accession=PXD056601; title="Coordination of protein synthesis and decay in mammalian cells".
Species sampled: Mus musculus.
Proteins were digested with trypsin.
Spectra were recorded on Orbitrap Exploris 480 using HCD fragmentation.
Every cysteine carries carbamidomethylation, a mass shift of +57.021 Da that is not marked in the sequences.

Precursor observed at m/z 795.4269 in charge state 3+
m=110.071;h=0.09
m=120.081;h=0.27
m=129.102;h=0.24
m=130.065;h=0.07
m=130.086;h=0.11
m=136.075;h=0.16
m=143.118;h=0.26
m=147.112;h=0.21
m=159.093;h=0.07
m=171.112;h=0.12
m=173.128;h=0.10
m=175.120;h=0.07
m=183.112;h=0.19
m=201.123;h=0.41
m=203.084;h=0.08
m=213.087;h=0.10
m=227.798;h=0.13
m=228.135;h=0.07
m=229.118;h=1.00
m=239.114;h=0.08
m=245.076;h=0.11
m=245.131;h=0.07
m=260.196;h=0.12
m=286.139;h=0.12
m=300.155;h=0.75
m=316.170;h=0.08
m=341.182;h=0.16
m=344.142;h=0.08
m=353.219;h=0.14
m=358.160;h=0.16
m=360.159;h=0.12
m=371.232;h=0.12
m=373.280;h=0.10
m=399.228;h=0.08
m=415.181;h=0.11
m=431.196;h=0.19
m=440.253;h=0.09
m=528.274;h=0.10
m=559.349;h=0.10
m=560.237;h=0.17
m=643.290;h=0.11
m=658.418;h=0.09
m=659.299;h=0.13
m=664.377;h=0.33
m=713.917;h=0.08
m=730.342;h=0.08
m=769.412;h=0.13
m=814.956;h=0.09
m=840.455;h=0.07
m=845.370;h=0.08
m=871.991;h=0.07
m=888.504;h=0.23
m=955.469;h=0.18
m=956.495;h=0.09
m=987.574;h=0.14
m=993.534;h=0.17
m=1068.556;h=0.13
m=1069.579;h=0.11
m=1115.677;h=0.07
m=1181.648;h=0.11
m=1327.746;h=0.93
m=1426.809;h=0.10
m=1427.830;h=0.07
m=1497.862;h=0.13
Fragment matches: 147.112 is y1, 260.196 is y2, 373.280 is y3, 559.349 is y5, 658.418 is y6, 888.504 is y8, 987.574 is y9, 1115.677 is y10, 1327.746 is y12, 664.377 is y12++, 1426.809 is y13, 713.917 is y13++, 1497.862 is y14, 814.956 is y15++, 993.534 is y18++, 229.118 is b2, 300.155 is b3, 399.228 is b4, 528.274 is b5, 643.290 is b6, 129.102 is y1-H2O, 130.086 is y1-NH3, 1069.579 is y20-H2O++, 201.123 is a2, 371.232 is a4, 143.118 is AV-CO internal, 171.112 is AV internal, 203.084 is MA internal, 213.087 is PD internal, 245.076 is ED internal, 245.131 is LM internal, 286.139 is DAV internal, 316.170 is LMA internal, 341.182 is PDK internal, 358.160 is EDL internal, 360.159 is DLM internal, 415.181 is DAVE internal, 431.196 is DLMA internal, 440.253 is VPDK internal
Likeliest peptide: LDAVEDLMAVPDKVTEVADLLK - 0.99
PTMs: none
Theoretical neutral mass: 2383.2556 Da
Explained intensity: 73%
Source protein: DNA mismatch repair protein Msh6 (Msh6, P54276)